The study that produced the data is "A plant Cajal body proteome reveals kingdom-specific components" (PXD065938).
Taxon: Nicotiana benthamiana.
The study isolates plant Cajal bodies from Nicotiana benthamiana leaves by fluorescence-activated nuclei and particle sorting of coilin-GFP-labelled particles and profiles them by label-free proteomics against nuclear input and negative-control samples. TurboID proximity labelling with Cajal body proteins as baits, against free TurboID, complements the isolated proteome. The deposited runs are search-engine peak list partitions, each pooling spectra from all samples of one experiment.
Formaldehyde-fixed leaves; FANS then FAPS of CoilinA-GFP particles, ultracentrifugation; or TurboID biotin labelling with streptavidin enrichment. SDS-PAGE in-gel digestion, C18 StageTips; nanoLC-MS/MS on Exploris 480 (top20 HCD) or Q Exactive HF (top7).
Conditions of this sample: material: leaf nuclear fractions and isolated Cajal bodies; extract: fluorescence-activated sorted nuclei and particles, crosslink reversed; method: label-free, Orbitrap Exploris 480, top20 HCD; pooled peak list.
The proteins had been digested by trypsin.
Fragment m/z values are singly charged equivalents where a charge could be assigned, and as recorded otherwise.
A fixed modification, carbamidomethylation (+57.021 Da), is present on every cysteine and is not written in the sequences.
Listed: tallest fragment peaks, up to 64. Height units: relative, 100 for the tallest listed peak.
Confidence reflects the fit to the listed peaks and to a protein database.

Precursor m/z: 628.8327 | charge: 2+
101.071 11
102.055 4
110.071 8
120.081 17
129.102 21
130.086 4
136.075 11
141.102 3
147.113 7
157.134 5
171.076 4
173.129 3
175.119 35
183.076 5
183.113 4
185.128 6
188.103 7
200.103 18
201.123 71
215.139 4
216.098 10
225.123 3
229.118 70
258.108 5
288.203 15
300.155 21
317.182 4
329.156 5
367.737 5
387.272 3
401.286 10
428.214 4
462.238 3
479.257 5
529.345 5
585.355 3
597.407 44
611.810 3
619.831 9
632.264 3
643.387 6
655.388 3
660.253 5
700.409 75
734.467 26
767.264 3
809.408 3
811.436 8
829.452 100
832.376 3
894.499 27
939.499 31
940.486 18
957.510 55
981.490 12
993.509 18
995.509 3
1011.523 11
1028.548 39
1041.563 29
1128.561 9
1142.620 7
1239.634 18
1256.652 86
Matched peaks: 175.119 = y(1) +R, 387.272 = y(3) +LV, 597.407 = y(5) +PI, 734.467 = y(6) +H, 367.737 = y(6)++, 894.499 = y(7) +C, 1041.563 = y(8) +F, 1142.620 = y(9) +T, 216.098 = b(2) +NT, 660.253 = b(5) +FCH, 188.103 = a(2), 632.264 = a(5), 619.831 = precursor-H2O++, 1256.652 = precursor, 110.071 = imm. H, 120.081 = imm. F
Best match: NTFCHPILVR - near certain
Error: +1.0 ppm | Matched intensity: 30% | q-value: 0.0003 | Observed mass: 1255.651 Da